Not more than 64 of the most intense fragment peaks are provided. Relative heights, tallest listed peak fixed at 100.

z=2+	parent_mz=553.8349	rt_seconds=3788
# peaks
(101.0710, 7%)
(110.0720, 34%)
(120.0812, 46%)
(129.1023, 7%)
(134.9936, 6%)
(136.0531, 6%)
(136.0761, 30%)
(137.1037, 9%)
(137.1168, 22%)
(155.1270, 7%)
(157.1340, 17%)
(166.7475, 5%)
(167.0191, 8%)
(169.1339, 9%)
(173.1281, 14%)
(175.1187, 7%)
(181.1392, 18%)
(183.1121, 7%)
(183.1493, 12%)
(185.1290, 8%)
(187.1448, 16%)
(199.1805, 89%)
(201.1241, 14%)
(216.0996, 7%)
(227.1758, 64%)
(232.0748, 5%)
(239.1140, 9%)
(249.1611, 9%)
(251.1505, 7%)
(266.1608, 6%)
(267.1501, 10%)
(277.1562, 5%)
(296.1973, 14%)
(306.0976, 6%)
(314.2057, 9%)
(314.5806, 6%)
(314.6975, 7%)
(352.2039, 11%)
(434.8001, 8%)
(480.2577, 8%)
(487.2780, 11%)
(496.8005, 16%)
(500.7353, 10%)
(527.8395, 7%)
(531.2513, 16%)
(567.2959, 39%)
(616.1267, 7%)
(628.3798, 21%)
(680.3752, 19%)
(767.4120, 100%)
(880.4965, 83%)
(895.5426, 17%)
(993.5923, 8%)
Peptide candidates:
- LLISLSQGNR(+6) [almost certain]
Modified residues: a heavy SILAC label on R10
Chemical formula: C41[13C]6H85N15O15
Monoisotopic mass: 1105.6551 Da
Precursor mass error: +0.1 ppm
Share of listed intensity explained: 53%
Cleavages seen: 7 of 9
Neutral mass: 1105.655 Da
Interpreted peaks: 101.0710 [imm. Q], 173.1281 [internal IS-CO], 181.1392 [y1], 183.1121 [internal IS-H2O], 199.1805 [a2], 201.1241 [internal IS], 216.0996 [internal SQ], 227.1758 [b2], 296.1973 [internal LIS-H2O], 314.2057 [internal LIS], 352.2039 [y3], 480.2577 [y4], 567.2959 [y5], 680.3752 [y6], 767.4120 [y7], 880.4965 [y8]

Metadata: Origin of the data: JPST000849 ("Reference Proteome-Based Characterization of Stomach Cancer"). The sample analysed here came from Homo sapiens. Sample details: strain: SNU-1; material: cells; health: stomach cancer; fraction: fraction 7. The peptides come from proteins digested with trypsin. The spectra come from Q Exactive, and fragmentation was by HCD.